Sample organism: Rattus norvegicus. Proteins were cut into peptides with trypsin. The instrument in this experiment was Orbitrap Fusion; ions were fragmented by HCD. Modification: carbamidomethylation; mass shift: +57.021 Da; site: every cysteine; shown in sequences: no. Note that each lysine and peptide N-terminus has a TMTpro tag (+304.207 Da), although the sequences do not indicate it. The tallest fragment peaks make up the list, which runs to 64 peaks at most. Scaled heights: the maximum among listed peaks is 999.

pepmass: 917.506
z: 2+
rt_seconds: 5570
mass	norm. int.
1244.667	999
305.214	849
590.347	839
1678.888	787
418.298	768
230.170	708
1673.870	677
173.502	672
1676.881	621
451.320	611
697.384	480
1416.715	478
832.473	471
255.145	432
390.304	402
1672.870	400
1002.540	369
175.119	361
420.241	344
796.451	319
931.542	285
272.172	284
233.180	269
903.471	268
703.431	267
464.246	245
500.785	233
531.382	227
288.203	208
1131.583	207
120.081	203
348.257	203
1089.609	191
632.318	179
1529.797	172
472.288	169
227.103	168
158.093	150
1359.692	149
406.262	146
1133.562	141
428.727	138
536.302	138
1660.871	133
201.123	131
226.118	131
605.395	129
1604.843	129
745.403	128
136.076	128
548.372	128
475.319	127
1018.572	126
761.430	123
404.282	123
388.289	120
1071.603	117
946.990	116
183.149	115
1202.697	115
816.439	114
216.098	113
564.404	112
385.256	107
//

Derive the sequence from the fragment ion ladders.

Precursor m/z 917.506 at 2+ works out to 1832.997 Da neutral mass.

Reading from the C-terminal end, the y series starts at water plus a proton (19.018):
y1 175.119: +156.101 = R
y2 272.172: +97.053 = P
y3 385.256: +113.084 = L/I
y4 472.288: +87.032 = S
y5 632.318: +160.030 = C(+57.02)
y6 745.403: +113.085 = L/I
y7 816.439: +71.036 = A
y8 903.471: +87.032 = S
y9 1002.540: +99.069 = V
y10 1131.583: +129.043 = E
y11 1244.667: +113.084 = L/I
y12 1359.692: +115.025 = D
y13 1416.715: +57.023 = G
Intact peptide (MH+) less the final y ion: 417.29 = L/I with the terminal +304.21

b-ion series, N-terminus onward, starting at 1.007 (a proton):
b1 418.298: +417.291 = L/I with the terminal +304.21
b2 475.319: +57.021 = G
b3 590.347: +115.028 = D
b4 703.431: +113.084 = L/I
b5 832.473: +129.042 = E
b6 931.542: +99.069 = V
b7 1018.572: +87.030 = S
b8 1089.609: +71.037 = A
b9 1202.697: +113.088 = L/I

LGDLEVSALCSLPR is the matched peptide, and its calculated mass is 1832.999 Da. The mass differences alone cannot distinguish L from I.

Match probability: 99%
Ion assignments:
158.093 y1-NH3
175.119 y1
201.123 SL internal
255.145 y2-NH3
272.172 y2
305.214 intact tag
385.256 y3
390.304 a1
418.298 b1
472.288 y4
475.319 b2
590.347 b3
632.318 y5
703.431 b4
745.403 y6
816.439 y7
832.473 b5
903.471 y8
931.542 b6
1002.540 y9
1018.572 b7
1071.603 b8-H2O
1089.609 b8
1131.583 y10
1202.697 b9
1244.667 y11
1359.692 y12
1416.715 y13